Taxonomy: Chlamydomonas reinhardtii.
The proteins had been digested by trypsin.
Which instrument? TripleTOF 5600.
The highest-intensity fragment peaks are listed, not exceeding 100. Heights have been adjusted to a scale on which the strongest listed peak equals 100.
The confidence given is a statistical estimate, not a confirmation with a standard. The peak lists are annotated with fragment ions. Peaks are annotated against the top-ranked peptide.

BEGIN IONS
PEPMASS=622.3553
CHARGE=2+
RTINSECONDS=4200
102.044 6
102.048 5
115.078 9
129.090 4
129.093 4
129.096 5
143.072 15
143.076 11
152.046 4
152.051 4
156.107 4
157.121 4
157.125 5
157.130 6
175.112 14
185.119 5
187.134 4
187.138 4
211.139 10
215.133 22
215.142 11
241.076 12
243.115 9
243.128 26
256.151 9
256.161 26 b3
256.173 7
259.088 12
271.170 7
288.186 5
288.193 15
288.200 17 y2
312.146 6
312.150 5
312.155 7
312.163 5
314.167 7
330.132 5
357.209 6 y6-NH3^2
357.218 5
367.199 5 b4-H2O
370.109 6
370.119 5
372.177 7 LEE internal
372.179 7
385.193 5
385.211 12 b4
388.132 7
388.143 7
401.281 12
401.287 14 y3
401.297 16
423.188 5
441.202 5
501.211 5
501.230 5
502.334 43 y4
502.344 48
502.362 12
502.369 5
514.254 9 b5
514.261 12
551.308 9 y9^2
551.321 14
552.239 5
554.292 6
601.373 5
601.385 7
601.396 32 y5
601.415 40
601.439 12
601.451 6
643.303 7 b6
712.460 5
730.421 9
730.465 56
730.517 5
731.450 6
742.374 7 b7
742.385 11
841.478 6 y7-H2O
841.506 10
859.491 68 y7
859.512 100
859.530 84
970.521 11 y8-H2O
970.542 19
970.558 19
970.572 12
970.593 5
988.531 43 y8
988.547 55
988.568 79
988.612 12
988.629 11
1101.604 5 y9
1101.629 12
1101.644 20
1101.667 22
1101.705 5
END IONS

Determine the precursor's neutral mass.
1242.696 Da. Working: subtract the proton mass 1.00728 from the m/z, then multiply by 2.

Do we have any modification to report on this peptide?
No, nothing to report.

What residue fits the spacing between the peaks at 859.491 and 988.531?
The gap is 129.040, which matches glutamate (E), residue mass 129.043.

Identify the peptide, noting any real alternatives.
AALEEEVTILR, probability 99%

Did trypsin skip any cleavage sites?
None.